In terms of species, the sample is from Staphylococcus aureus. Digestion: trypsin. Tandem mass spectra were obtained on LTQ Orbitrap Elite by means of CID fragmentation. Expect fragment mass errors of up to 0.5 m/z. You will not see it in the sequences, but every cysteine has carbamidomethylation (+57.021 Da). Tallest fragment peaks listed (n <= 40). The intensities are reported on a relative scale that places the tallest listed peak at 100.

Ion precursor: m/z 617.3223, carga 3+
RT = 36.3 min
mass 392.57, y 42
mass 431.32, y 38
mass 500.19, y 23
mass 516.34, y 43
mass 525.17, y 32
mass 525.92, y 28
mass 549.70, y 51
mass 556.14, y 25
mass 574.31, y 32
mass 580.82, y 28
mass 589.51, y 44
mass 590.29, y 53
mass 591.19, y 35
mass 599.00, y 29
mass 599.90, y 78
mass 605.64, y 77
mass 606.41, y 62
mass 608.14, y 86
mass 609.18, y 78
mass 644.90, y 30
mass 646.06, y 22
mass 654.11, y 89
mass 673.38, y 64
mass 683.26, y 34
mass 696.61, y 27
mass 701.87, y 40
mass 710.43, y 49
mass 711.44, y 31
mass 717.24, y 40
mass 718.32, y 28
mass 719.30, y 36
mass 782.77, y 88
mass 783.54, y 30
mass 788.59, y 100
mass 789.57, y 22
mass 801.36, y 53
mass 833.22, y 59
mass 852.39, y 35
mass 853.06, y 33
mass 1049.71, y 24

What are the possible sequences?
ANTQAAEHILQEIRQQ
P(correct): 0.99

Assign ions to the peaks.
| m/z | ion |
|---|---|
| 431.32 | y3 |
| 673.38 | y5 |
| 801.36 | y6 |
| 683.26 | y11²⁺ |
| 782.77 | y13²⁺ |
| 833.22 | y14²⁺ |
| 1049.71 | b10 |
| 525.17 | b10²⁺ |
| 589.51 | b11²⁺ |
| 654.11 | b12²⁺ |
| 710.43 | b13²⁺ |
| 788.59 | b14²⁺ |
| 852.39 | b15²⁺ |

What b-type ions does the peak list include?
b10, b11, b12, b13, b14 and b15.